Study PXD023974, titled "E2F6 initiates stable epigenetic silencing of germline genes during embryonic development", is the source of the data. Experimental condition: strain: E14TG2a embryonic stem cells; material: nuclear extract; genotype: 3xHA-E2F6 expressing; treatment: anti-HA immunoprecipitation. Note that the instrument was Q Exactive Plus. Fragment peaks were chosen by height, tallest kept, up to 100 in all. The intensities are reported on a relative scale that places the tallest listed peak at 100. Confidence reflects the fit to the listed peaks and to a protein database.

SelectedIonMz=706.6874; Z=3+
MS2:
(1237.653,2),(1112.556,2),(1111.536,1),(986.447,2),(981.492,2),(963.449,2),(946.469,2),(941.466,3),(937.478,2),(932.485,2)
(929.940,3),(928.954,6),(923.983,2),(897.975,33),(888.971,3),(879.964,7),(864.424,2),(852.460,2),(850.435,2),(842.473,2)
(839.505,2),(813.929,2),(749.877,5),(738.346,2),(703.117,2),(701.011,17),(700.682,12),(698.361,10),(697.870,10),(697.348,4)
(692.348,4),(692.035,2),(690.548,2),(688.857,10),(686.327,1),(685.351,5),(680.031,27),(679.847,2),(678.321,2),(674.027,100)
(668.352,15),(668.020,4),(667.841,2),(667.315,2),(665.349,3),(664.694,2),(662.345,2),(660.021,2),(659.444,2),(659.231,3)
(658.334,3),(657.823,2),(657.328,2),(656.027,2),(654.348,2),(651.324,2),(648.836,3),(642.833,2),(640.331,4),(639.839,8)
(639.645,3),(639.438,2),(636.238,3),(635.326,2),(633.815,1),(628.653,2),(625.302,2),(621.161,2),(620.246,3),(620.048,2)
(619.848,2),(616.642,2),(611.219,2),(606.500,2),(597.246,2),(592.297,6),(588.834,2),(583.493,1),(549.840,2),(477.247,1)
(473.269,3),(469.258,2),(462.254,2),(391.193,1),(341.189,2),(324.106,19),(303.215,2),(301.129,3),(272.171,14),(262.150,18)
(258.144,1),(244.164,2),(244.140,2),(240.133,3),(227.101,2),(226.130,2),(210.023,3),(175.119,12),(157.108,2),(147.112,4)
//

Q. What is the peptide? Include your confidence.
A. RS(+79.97)PAKTITPQNAPREESR
Estimated probability: 98%
Close rivals: none in contention

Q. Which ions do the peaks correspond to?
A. {"parent-H3PO4³⁺": 674.027, "y16²⁺": 897.975, "b2": 324.106, "y2": 262.150, "parent-NH3³⁺": 701.011, "y1": 175.119, "parent-H2O³⁺": 700.682, "b16-H3PO4²⁺": 879.964, "y10²⁺": 592.297, "b16²⁺": 928.954, "y13²⁺": 749.877, "y16-H2O²⁺": 888.971, "y14²⁺": 813.929, "y17-H3PO4²⁺": 932.485, "y1-H2O": 157.108, "y2-H2O": 244.140, "b2-H3PO4": 226.130, "b15²⁺": 864.424, "y3": 391.193, "y11-H2O²⁺": 633.815}

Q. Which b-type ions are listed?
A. b2, b15 and b16.

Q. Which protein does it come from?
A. Bcl-2-associated transcription factor 1 (Bclaf1, Q8K019), residues 298 to 315.